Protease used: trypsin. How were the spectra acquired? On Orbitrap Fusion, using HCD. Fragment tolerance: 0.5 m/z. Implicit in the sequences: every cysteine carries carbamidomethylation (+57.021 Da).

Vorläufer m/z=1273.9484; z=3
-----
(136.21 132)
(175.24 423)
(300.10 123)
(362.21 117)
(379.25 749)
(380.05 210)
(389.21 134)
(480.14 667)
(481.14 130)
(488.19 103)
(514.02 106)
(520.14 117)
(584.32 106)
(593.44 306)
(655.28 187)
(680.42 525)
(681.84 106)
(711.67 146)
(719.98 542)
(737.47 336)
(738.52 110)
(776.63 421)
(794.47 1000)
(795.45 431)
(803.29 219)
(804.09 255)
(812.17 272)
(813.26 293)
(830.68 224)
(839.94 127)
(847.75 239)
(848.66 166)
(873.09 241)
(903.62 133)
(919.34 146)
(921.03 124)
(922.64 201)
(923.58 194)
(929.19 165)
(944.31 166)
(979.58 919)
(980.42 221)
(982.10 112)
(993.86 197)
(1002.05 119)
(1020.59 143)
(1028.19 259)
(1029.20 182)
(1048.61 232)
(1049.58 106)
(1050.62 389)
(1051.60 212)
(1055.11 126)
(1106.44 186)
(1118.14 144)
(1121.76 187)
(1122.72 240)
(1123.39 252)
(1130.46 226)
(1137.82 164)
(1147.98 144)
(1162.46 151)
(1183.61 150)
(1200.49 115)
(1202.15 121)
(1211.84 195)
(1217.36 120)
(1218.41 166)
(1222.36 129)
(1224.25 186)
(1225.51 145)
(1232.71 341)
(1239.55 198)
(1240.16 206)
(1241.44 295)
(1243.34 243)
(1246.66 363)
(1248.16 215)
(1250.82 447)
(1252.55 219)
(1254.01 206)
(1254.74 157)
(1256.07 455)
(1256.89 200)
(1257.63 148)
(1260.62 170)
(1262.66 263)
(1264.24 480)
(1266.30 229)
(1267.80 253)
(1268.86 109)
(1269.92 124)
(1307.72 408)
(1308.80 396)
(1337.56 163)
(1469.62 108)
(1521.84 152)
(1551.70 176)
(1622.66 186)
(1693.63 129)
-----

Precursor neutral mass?
M = (m/z − 1.00728) × 3 = 3818.823 Da.

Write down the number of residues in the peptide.
36 amino acid residues.

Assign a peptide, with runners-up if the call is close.
1. NTYANHAFENFEIAAYESLLTIGEAAGQGGSLTGFR, probability 0.99

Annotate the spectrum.
175.24	y1
480.14	y4
593.44	y5
680.42	y6
737.47	y7
794.47	y8
922.64	y9
979.58	y10
1050.62	y11
1121.76	y12
1250.82	y13
1307.72	y14
1521.84	y16
1256.07	y25^2
1048.61	b9
655.28	b11^2
719.98	b12^2
1551.70	b13
776.63	b13^2
812.17	b14^2
847.75	b15^2
929.19	b16^2
1232.71	y13-H2O
1028.19	b18-H2O^2
362.21	b3-NH3 or y3-NH3
379.25	y3 or b3
136.21	Y immonium
481.14	y4 13C
738.52	y7 13C
795.45	y8 13C
980.42	y10 13C
1049.58	b9 13C
1051.60	y11 13C
1308.80	y14 13C

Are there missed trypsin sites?
None.

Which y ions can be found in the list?
y1, y4, y5, y6, y7, y8, y9, y10, y11, y12, y13, y14, y16 and y25.

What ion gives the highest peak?
Identity of m/z 794.47: y8 - the last 8 residues (GGSLTGFR), charge 1+.